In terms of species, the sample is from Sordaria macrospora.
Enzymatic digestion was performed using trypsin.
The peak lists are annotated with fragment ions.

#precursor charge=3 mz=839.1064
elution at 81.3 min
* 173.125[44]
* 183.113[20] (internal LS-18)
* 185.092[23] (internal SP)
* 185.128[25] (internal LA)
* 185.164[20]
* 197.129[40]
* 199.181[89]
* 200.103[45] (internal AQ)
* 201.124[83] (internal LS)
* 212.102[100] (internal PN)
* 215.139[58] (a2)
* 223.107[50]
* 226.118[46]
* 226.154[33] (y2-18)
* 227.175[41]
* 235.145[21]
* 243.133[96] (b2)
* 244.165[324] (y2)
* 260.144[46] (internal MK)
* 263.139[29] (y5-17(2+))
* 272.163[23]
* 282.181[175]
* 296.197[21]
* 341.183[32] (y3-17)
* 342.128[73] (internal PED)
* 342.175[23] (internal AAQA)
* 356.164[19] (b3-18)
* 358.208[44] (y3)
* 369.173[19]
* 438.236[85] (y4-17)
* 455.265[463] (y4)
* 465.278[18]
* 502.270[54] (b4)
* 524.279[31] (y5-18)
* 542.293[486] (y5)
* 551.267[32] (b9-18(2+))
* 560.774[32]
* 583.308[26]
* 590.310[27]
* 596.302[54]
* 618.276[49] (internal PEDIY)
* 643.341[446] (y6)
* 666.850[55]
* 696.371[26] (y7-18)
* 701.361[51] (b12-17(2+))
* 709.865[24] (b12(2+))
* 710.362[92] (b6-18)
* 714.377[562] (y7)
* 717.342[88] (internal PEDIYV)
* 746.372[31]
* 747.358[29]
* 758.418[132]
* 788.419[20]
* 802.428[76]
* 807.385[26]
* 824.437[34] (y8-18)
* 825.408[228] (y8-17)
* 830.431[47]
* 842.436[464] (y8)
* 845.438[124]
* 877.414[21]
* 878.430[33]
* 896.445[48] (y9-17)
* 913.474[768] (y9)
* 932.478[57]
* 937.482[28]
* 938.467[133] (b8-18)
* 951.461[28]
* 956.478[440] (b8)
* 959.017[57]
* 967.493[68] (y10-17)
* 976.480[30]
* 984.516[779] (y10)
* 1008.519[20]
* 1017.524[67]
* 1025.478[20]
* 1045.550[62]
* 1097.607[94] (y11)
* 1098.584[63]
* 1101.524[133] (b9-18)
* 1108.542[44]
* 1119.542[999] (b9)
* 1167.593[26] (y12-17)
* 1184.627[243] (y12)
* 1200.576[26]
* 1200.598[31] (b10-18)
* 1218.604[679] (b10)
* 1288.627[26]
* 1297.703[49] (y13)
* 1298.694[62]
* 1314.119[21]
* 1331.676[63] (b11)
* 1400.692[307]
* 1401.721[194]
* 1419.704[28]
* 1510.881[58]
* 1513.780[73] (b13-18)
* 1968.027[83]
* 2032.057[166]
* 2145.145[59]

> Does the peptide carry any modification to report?
Modifications to report: none.

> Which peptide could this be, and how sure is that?
ELMKPEDIYVLSLAAQATSPNPK [very high]